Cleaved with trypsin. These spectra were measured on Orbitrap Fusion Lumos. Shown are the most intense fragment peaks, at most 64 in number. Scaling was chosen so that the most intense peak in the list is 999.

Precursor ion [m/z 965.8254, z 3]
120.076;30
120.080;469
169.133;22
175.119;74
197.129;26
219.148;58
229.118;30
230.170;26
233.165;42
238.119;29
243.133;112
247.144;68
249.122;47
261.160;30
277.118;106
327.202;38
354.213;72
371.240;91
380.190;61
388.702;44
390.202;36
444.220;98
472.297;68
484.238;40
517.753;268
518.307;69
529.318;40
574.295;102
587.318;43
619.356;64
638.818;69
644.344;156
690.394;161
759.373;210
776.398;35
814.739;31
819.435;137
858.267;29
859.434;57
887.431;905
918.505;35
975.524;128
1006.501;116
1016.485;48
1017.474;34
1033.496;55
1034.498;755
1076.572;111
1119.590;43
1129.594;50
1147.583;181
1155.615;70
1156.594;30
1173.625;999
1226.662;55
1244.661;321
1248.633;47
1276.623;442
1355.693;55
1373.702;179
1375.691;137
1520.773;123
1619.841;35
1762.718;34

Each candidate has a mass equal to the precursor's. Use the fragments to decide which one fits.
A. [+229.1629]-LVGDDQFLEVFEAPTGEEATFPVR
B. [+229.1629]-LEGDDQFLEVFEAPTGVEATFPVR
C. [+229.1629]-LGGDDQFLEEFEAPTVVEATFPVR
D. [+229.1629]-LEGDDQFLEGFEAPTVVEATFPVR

[+229.1629]-LEGDDQFLEVFEAPTGVEATFPVR, labeled B.

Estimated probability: 99%
Annotation: 175.119 y1; 371.240 y3; 518.307 y4; 619.356 y5; 690.394 y6; 819.435 y7; 918.505 y8; 975.524 y9; 1076.572 y10; 1173.625 y11; 587.318 y11^2+; 1244.661 y12; 1373.702 y13; 1520.773 y14; 1619.841 y15; 472.297 b2; 529.318 b3; 644.344 b4; 759.373 b5; 887.431 b6; 1034.498 b7; 1147.583 b8; 1276.623 b9; 1375.691 b10; 354.213 y3-NH3; 1155.615 y11-H2O; 1156.594 y11-NH3; 1226.662 y12-H2O; 1355.693 y13-H2O; 1016.485 b7-H2O; 1017.474 b7-NH3; 859.434 a6; 1006.501 a7; 1119.590 a8; 1248.633 a9; 169.133 int PV-CO; 197.129 int PV; 219.148 int VF-CO; 229.118 int EV; 233.165 int FL-CO; 243.133 int LE; 247.144 int VF; 249.122 int TF; 261.160 int FL; 277.118 int FE; 390.202 int FLE; 484.238 int PTGVE; 120.080 Imm-F; 230.170 intact tag